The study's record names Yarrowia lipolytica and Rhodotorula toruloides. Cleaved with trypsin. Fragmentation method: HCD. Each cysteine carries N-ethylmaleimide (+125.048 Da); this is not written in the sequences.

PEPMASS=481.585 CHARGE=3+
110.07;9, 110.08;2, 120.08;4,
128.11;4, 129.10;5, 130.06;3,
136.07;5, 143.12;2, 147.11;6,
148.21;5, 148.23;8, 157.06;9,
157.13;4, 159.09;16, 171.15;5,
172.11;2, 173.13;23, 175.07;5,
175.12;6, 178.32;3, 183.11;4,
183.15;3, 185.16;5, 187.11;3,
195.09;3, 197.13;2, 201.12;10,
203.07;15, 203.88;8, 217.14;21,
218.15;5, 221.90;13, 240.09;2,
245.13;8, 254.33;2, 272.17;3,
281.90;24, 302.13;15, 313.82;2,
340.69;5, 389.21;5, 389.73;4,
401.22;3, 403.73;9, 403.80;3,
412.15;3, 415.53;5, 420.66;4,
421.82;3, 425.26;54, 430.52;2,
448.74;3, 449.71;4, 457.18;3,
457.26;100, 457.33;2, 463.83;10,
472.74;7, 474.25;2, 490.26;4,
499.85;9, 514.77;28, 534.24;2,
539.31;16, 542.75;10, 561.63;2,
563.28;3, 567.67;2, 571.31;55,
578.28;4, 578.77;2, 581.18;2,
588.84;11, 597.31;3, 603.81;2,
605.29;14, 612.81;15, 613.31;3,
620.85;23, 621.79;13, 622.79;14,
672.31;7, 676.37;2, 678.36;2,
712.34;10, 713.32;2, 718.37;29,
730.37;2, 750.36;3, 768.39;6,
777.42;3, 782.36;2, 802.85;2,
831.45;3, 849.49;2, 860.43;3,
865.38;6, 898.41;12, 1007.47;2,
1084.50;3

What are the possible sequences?
1. SDVLDPALM[Oxidation]RPGR | 98%

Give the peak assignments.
{"y1 +R": 175.12, "y8^2": 457.26, "y9^2 +D": 514.77, "y10^2 +L": 571.31, "y11^2 +V": 620.85, "y12^2 +D": 678.36, "b2 +SD": 203.07, "b3 +V": 302.13, "y8-CH4SO^2": 425.26, "y8-NH3^2": 448.74, "y10-CH4SO^2": 539.31, "y11-CH4SO^2": 588.84, "b11-H2O^2": 597.31, "a2": 175.07}

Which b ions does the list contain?
b2 and b3.